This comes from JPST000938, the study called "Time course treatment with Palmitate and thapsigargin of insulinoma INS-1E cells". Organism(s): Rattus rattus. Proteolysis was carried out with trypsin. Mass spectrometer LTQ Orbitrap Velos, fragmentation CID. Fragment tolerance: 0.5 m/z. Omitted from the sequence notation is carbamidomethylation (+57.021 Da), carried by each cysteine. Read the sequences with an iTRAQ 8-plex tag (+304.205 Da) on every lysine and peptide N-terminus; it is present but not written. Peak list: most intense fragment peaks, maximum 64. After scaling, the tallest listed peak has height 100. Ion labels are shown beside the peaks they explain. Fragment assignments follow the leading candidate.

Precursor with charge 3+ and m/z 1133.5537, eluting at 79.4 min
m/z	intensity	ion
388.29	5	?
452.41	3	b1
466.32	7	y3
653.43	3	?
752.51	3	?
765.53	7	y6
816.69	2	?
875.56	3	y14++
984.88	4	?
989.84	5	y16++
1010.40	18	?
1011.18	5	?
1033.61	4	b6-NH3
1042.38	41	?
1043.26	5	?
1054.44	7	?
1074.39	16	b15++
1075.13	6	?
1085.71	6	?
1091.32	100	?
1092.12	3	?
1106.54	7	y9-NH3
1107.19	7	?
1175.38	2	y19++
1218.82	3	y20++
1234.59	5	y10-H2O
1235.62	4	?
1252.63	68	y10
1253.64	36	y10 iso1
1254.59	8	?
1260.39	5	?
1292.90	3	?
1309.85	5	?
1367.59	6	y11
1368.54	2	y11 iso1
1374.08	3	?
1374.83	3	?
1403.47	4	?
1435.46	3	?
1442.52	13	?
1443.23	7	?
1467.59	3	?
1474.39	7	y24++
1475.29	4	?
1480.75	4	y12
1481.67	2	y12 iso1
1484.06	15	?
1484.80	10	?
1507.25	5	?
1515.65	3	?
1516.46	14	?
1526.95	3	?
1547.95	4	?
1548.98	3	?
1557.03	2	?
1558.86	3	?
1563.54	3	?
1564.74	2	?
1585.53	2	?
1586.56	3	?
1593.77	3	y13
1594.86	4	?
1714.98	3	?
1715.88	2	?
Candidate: M(ox)HQVM(ox)SIEEVERILDETQEAVEYQR
Probability: 99%
Could also be: none
Modifications: oxidation on M1 and oxidation on M5
Molecular formula: C136[13C]7H232N39[15N]O51S2
Calculated mass: 3397.6437 Da
Mass error: -1.3 ppm
Bond coverage: 11 of 24
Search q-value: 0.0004
From protein: Charged multivesicular body protein 6 (Chmp6, A0A8I6AQ75)
Stretches of unproven order: H2-M5, I7-E9, V10-E11, E16-E19, A20-E22, Y23-R25